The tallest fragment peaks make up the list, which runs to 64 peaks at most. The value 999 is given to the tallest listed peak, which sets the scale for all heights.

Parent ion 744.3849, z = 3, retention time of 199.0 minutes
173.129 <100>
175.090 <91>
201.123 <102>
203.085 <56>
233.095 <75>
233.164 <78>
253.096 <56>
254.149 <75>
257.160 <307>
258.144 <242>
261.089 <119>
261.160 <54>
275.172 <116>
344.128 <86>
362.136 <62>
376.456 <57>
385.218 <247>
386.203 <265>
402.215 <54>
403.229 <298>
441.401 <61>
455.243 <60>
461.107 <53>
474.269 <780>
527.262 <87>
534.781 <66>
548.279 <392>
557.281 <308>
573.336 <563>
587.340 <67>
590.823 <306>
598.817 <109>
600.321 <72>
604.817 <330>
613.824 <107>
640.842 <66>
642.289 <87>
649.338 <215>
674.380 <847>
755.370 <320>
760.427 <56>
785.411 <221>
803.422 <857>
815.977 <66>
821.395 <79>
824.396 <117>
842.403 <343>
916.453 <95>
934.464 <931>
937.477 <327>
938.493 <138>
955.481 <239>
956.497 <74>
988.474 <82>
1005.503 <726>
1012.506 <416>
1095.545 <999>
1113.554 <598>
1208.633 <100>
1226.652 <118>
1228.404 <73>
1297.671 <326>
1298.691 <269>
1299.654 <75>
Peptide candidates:
  FLEHDLSLGTLAMETVAQQK: high
PTMs: none
Elemental formula: C98H159N25O32S
Mass error: +1.1 ppm
Intensity explained: 87%
Protein: GEM-interacting protein (GMIP, Q9P107)
Location: 155-174
Species: Homo sapiens
Residues the ladder does not order: F1-L2, E3-H4, Q19-K20
Peak identities: 173.129 [int LS-CO]; 175.090 [int AM-CO]; 201.123 [int LS]; 203.085 [int AM]; 233.095 [int ME-CO]; 233.164 [a(2)]; 257.160 [y(2)-H2O]; 258.144 [y(2)-NH3]; 261.089 [int ME]; 261.160 [b(2)]; 275.172 [y(2)]; 344.128 [int MET-H2O]; 362.136 [int MET]; 385.218 [y(3)-H2O]; 386.203 [y(3)-NH3]; 402.215 [y(7)^2+]; 403.229 [y(3)]; 474.269 [y(4)]; 527.262 [b(4)]; 548.279 [b(10)-H2O^2+]; 557.281 [b(10)^2+]; 573.336 [y(5)]; 604.817 [b(11)-H2O^2+]; 613.824 [b(11)^2+]; 642.289 [b(5)]; 649.338 [b(12)^2+]; 674.380 [y(6)]; 755.370 [b(6)]; 785.411 [y(7)-H2O]; 803.422 [y(7)]; 824.396 [b(7)-H2O]; 842.403 [b(7)]; 916.453 [y(8)-H2O]; 934.464 [y(8)]; 937.477 [b(8)-H2O]; 955.481 [b(8)]; 988.474 [y(9)-NH3]; 1005.503 [y(9)]; 1012.506 [b(9)]; 1095.545 [b(10)-H2O]; 1113.554 [b(10)]; 1208.633 [b(11)-H2O]; 1226.652 [b(11)]; 1297.671 [b(12)]

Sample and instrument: Derived from Homo sapiens. Recorded for this sample: material: peripheral blood mononuclear cell nuclear extract; treatment: none (nuclear proteome); extract: nuclear extract, FASP digest; method: label-free, SAX fractionation; fraction: SAX pH 4. Peptides were fragmented with HCD.